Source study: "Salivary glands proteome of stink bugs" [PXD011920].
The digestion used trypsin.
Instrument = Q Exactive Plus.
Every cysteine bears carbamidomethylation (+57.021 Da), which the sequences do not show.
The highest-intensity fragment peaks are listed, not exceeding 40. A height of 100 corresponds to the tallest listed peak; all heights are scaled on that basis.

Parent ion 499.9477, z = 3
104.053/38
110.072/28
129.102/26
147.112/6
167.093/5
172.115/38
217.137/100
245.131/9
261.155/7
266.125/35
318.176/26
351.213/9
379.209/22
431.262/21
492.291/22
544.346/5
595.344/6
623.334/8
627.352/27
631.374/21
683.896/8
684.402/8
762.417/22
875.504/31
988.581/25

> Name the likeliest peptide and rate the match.
- MIAGHLLMSLLGNK - 0.99

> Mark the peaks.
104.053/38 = imm(M)
110.072/28 = imm(H)
129.102/26 = y1-18
147.112/6 = y1
167.093/5 = n/a
172.115/38 = n/a
217.137/100 = a2
245.131/9 = b2
261.155/7 = y2
266.125/35 = internal AGH
318.176/26 = y3
351.213/9 = n/a
379.209/22 = internal IAGH
431.262/21 = y4
492.291/22 = n/a
544.346/5 = y5
595.344/6 = n/a
623.334/8 = b6
627.352/27 = y12(2+)
631.374/21 = y6
683.896/8 = y13(2+)
684.402/8 = y13(2+) M+1
762.417/22 = y7
875.504/31 = y8
988.581/25 = y9

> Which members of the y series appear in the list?
y1, y2, y3, y4, y5, y6, y7, y8, y9, y12 and y13.

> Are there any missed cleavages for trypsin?
Missed sites: 0.

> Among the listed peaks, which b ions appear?
b2 and b6.

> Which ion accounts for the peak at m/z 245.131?
Peak m/z 245.131 -> b2: the first 2 residues (MI), charge 1+.